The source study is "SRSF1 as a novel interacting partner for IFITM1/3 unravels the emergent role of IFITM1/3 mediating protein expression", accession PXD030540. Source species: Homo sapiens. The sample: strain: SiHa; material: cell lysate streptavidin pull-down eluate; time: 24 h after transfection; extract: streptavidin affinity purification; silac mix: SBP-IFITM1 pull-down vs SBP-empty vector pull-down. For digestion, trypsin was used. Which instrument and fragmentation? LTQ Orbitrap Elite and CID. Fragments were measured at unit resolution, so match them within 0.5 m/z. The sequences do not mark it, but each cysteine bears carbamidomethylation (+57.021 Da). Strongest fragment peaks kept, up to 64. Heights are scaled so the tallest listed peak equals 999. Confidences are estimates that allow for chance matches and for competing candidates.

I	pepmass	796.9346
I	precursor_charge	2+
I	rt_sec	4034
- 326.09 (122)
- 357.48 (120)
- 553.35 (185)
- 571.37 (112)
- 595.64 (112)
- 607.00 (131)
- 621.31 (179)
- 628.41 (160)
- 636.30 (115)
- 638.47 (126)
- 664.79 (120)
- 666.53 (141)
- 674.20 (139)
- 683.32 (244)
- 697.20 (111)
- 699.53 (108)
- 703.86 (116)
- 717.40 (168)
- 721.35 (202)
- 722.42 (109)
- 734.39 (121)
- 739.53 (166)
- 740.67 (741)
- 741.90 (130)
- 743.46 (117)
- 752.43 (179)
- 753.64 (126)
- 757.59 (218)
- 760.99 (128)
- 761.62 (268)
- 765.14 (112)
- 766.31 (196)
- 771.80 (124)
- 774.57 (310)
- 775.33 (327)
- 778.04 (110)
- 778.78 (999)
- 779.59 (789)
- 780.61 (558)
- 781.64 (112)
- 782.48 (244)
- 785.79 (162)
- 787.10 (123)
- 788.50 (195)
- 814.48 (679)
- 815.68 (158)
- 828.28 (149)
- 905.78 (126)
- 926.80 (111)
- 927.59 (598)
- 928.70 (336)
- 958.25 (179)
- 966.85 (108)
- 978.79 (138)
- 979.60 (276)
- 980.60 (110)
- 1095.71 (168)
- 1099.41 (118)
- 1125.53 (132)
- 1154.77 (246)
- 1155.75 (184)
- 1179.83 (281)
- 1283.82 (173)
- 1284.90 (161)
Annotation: [(357.48, "y3 +GFK[Label:13C(6)]"), (628.41, "y6 +VGD"), (757.59, "y7 +E"), (814.48, "y8 +G"), (927.59, "y9 +L"), (1154.77, "y11 +NI"), (1283.82, "y12 +E"), (740.67, "y14++ +PV"), (553.35, "b5"), (666.53, "b6 +I"), (739.53, "y7-H2O"), (761.62, "b7-H2O"), (638.47, "a6"), (928.70, "y9 M+1"), (1155.75, "y11 M+1"), (1284.90, "y12 M+1")]
Proposed peptides:
1) IPVENILGEVGDGFK[Label:13C(6)] (99%)
Monoisotopic mass: 1591.8553 Da; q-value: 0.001; Taxon: Homo sapiens